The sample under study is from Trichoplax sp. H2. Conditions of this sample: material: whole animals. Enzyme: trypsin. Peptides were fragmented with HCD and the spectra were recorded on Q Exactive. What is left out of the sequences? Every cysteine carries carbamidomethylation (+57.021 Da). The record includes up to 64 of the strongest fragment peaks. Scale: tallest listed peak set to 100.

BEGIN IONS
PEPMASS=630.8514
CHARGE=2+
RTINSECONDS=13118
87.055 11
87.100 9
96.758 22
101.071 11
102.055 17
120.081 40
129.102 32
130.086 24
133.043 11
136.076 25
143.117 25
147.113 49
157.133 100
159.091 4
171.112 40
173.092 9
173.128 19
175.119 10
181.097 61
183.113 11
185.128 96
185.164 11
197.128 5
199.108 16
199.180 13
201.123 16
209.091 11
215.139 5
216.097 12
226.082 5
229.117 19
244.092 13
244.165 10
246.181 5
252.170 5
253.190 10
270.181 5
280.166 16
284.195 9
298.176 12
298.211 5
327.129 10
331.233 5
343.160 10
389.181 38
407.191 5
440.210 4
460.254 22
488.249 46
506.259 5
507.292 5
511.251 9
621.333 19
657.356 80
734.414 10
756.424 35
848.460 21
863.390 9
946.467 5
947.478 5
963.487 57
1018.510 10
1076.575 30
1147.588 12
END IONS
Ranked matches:
1) IAIDNLNNFVK | near certain
Modified residues: none
Monoisotopic mass: 1259.6874 Da
Explained intensity: 41%
Backbone bonds with an ion: 8 of 10
From protein: FERM domain-containing protein (TRIADDRAFT_19795, B3RHY4)
Precursor neutral mass: 1259.688 Da
Stretches of unproven order: I1-A2, N8-F9
Peaks accounted for: 87.055 = imm N, 120.081 = imm F, 129.102 = y1-H2O, 130.086 = y1-NH3, 147.113 = y1, 157.133 = a2, 185.128 = b2, 246.181 = y2, 298.211 = b3, 343.160 = internal IDN, 507.292 = y4, 621.333 = y5, 734.414 = y6, 848.460 = y7, 946.467 = y8-NH3, 947.478 = y8-NH3 M+1, 963.487 = y8, 1076.575 = y9